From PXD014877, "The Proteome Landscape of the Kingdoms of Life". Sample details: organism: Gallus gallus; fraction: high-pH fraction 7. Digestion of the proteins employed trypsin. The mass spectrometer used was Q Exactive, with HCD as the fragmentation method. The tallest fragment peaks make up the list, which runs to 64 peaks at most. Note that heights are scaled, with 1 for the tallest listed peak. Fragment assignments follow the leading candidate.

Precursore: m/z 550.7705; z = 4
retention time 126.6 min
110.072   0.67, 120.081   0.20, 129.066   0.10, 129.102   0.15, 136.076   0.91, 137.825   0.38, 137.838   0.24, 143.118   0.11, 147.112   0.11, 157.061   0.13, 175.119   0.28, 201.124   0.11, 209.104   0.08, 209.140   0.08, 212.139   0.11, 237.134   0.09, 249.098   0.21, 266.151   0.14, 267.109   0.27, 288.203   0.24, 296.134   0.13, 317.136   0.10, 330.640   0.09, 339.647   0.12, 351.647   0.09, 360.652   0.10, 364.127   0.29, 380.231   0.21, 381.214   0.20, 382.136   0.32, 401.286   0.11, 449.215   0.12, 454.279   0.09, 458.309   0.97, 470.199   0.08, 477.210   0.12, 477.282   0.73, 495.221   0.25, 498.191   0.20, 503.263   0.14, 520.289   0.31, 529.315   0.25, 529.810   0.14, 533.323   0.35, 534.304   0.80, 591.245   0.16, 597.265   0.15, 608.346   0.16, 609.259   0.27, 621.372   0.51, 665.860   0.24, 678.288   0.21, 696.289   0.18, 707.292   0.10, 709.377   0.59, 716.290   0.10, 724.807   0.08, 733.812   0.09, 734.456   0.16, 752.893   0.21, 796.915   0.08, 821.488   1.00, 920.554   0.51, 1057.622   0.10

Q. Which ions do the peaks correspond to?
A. 175.119 (y1 +R), 288.203 (y2 +L), 401.286 (y3 +L), 458.309 (y4 +G), 621.372 (y5 +Y), 734.456 (y6 +L), 821.488 (y7 +S), 920.554 (y8 +V), 1057.622 (y9 +H), 529.315 (y9(2+)), 608.346 (y11(2+) +SA), 665.860 (y12(2+) +D), 709.377 (y13(2+) +S), 752.893 (y14(2+) +S), 267.109 (b2 +EH), 382.136 (b3 +D), 495.221 (b4 +L), 609.259 (b5 +N), 696.289 (b6 +S), 733.812 (b14(2+)), 249.098 (b2-H2O), 364.127 (b3-H2O), 477.210 (b4-H2O), 296.134 (b5-H2O(2+)), 678.288 (b6-H2O), 339.647 (b6-H2O(2+)), 724.807 (b14-H2O(2+)), 201.124 (int SL), 209.104 (int AH), 209.140 (int HV-CO), 237.134 (int HV), 110.072 (immonium H), 136.076 (immonium Y)

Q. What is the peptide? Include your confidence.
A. EHDLNSSSDSAHVSLYGLLR - 0.99

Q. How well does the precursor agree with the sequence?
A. Computed m/z 550.7712, giving -1.2 ppm error.